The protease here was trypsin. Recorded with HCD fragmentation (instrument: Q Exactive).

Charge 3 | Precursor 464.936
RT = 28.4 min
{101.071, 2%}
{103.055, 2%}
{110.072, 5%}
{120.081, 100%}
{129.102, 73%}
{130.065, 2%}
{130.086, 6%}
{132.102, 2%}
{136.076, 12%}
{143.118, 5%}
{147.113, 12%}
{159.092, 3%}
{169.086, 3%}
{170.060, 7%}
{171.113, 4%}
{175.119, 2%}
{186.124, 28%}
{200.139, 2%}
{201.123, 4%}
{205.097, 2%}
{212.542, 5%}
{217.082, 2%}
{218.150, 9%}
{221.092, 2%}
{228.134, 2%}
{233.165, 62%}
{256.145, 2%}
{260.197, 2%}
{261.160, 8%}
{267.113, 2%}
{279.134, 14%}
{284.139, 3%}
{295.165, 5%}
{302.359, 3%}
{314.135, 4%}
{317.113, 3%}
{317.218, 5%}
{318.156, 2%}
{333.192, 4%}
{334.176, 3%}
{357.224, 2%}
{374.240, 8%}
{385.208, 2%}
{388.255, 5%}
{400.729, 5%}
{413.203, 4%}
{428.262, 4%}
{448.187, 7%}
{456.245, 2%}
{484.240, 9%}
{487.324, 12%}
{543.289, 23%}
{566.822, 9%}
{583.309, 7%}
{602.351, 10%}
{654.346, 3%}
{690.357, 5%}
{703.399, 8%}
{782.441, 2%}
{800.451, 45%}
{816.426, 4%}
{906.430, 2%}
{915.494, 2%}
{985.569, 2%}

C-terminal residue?
Lysine (K).

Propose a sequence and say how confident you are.
FIFGKPTDVAVAK
Match confidence: 99%

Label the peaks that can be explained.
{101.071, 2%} [unassigned]
{103.055, 2%} [unassigned]
{110.072, 5%} [unassigned]
{120.081, 100%} [imm F]
{129.102, 73%} [y(1)-H2O]
{130.065, 2%} [unassigned]
{130.086, 6%} [y(1)-NH3]
{132.102, 2%} [unassigned]
{136.076, 12%} [unassigned]
{143.118, 5%} [internal-VA-CO]
{147.113, 12%} [y(1)]
{159.092, 3%} [unassigned]
{169.086, 3%} [unassigned]
{170.060, 7%} [unassigned]
{171.113, 4%} [internal-VA]
{175.119, 2%} [unassigned]
{186.124, 28%} [internal-GK]
{200.139, 2%} [y(2)-H2O]
{201.123, 4%} [y(2)-NH3]
{205.097, 2%} [internal-FG]
{212.542, 5%} [unassigned]
{217.082, 2%} [internal-TD]
{218.150, 9%} [y(2)]
{221.092, 2%} [unassigned]
{228.134, 2%} [unassigned]
{233.165, 62%} [a(2)]
{256.145, 2%} [unassigned]
{260.197, 2%} [unassigned]
{261.160, 8%} [b(2)]
{267.113, 2%} [unassigned]
{279.134, 14%} [unassigned]
{284.139, 3%} [unassigned]
{295.165, 5%} [unassigned]
{302.359, 3%} [unassigned]
{314.135, 4%} [internal-PTD]
{317.113, 3%} [unassigned]
{317.218, 5%} [y(3)]
{318.156, 2%} [unassigned]
{333.192, 4%} [internal-FGK]
{334.176, 3%} [unassigned]
{357.224, 2%} [unassigned]
{374.240, 8%} [unassigned]
{385.208, 2%} [internal-DVAV]
{388.255, 5%} [y(4)]
{400.729, 5%} [y(8)++]
{413.203, 4%} [internal-PTDV]
{428.262, 4%} [unassigned]
{448.187, 7%} [unassigned]
{456.245, 2%} [unassigned]
{484.240, 9%} [internal-PTDVA]
{487.324, 12%} [y(5)]
{543.289, 23%} [unassigned]
{566.822, 9%} [y(11)++]
{583.309, 7%} [internal-PTDVAV]
{602.351, 10%} [y(6)]
{654.346, 3%} [unassigned]
{690.357, 5%} [unassigned]
{703.399, 8%} [y(7)]
{782.441, 2%} [y(8)-H2O]
{800.451, 45%} [y(8)]
{816.426, 4%} [unassigned]
{906.430, 2%} [unassigned]
{915.494, 2%} [unassigned]
{985.569, 2%} [y(10)]

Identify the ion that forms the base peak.
That's imm F at m/z 120.081, in other words the immonium ion of phenylalanine.